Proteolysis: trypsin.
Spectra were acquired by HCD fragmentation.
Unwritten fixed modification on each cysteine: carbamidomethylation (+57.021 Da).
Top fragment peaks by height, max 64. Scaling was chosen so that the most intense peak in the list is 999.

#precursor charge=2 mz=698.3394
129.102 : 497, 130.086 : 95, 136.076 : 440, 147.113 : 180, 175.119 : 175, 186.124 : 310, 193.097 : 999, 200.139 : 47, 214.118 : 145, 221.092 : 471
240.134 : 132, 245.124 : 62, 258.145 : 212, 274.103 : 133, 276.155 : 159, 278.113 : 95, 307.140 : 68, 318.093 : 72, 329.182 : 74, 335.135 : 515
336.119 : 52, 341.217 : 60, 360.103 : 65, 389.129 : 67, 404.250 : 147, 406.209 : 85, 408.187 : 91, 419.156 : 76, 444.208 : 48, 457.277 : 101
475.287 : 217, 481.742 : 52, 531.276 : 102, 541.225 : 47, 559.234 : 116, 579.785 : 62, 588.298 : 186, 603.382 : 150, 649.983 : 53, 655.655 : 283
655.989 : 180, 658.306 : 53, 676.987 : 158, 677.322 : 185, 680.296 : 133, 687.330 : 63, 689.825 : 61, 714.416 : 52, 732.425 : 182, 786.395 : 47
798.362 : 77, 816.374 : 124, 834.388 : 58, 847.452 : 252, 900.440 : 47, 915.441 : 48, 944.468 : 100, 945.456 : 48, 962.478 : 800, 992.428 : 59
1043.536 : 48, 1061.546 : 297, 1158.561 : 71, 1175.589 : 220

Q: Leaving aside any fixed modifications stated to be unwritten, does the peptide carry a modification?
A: Yes. Present: deamidation on N5.

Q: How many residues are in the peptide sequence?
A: Residues: 12.

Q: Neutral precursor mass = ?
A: 1394.664 Da; that is (m/z − 1.00728) times 2.

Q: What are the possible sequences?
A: GYNVN(+0.98)DEKAKEK
Match confidence: 99%

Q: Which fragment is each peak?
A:
147.113  y1
276.155  y2
404.250  y3
475.287  y4
603.382  y5
732.425  y6
847.452  y7
962.478  y8
481.742  y8++
1061.546  y9
531.276  y9++
1175.589  y10
588.298  y10++
221.092  b2
335.135  b3
992.428  b9
129.102  y1-H2O
130.086  y1-NH3
258.145  y2-H2O
457.277  y4-H2O
714.416  y6-H2O
944.468  y8-H2O
945.456  y8-NH3
1043.536  y9-H2O
1158.561  y10-NH3
579.785  y10-NH3++
193.097  a2
307.140  a3
689.825  p-NH3++
186.124  internal NV-CO
200.139  internal KA
214.118  internal NV
278.113  internal YN
329.182  internal EKA
360.103  internal N(+0.98)DE
444.208  internal DEKA
136.076  imm. Y

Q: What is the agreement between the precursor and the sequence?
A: m/z calculated: 698.3412. Resulting error: -2.5 ppm.

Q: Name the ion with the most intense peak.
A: m/z 193.097: a2, the first 2 residues (GY), charge 1+, minus CO.

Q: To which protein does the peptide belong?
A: Brain acid soluble protein 1 (BASP1, P80723), residues 11 to 22.